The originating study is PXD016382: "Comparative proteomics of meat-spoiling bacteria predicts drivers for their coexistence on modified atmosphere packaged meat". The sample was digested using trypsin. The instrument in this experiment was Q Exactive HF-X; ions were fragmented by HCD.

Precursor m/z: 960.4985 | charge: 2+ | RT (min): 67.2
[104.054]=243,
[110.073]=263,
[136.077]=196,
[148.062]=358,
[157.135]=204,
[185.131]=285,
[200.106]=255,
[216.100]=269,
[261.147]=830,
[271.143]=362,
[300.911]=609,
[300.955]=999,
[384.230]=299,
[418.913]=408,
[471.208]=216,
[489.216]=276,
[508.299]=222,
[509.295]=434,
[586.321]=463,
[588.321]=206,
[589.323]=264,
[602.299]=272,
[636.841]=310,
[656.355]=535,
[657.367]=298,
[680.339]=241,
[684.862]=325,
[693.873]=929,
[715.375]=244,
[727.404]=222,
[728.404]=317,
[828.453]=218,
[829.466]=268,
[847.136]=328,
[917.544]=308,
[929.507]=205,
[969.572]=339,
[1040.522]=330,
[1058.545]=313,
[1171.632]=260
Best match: QAAITTEITEITGGMAALE [99%]
Modifications: none
Precursor error: +13.9 ppm
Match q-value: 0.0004
Fragment matches: imm(M) 104.054, y1 148.062, b2 200.106, int. TGG 216.100, y2 261.147, b3 271.143, b4 384.230, b6 586.321, b7 715.375, b8 828.453, b9 929.507, b10-18 1040.522, b10 1058.545, b11 1171.632